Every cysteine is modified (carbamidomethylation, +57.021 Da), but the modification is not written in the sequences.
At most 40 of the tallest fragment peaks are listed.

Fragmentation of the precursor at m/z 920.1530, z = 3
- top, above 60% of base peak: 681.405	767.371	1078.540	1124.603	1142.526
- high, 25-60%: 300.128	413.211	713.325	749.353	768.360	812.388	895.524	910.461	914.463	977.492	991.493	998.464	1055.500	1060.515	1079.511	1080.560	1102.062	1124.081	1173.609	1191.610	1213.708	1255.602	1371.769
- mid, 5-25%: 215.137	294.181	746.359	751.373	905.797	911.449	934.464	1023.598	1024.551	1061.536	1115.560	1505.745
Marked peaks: y7 = 681.405, y9 +TI = 895.524, y10 +Q = 1023.598, y17++ = 910.461, y20++ +IIN = 1080.560, y21++ +S = 1124.081, y22++ +V = 1173.609, b3 +NAN = 300.128, b4 +L = 413.211, y21-NH3++ = 1115.560, precursor-NH3+++ = 914.463
Sequence: NANLVSIINNETLTVTQTIPLAGAPR with a calcium ion in place of two protons (+37.947 Da) (unlocalised)
P(correct): 0.40
Measured neutral mass: 2757.437 Da

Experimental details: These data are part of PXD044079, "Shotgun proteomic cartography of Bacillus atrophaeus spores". The sample comes from Bacillus atrophaeus ATCC 9372. The sample: strain: ATCC 9372; material: spores; extract: SDS-PAGE single band, trypsin digest. The digest was prepared with trypsin. Measured on Q Exactive HF.